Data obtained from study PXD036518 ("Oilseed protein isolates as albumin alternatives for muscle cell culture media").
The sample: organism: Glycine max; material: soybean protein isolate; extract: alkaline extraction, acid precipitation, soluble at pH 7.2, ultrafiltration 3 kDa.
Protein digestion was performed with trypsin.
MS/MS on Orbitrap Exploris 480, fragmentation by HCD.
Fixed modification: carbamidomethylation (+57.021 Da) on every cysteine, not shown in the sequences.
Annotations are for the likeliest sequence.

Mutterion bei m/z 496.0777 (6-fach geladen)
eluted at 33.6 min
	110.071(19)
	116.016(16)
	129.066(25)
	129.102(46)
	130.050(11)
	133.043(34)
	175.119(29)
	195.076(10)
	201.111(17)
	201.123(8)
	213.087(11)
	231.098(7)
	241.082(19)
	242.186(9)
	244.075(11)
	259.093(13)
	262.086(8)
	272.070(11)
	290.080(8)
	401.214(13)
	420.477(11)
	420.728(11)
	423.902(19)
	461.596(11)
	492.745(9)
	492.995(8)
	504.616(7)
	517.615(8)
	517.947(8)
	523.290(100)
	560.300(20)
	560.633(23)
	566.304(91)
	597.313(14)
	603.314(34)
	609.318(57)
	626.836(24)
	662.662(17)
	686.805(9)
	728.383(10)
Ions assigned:
523.290	y13³⁺
566.304	y14³⁺
609.318	y15³⁺
133.043	immonium C(cam)
175.119	y1
626.836	y10-NH3²⁺
110.071	immonium H
423.902	y10³⁺
241.082	EE-H2O internal
201.111	y3²⁺
662.662	y16³⁺
259.093	EE internal
401.214	y3
272.070	EC-H2O internal
461.596	y11³⁺
728.383	b6
242.186	b2
262.086	EC-CO internal
290.080	EC internal
231.098	EE-CO internal
Rank 1: LKVEEEEECEEGQIPRPRPQHPER
ID confidence: very likely
Molecular formula: C124H199N39O44S; Share of listed intensity explained: 63%; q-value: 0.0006; Neutral mass: 2970.423 Da; Specificity: one end was not made by the enzyme; Residues whose order the peaks leave open: L1-K2, V3-E6, G12-Q13, P15-H21, P22-E23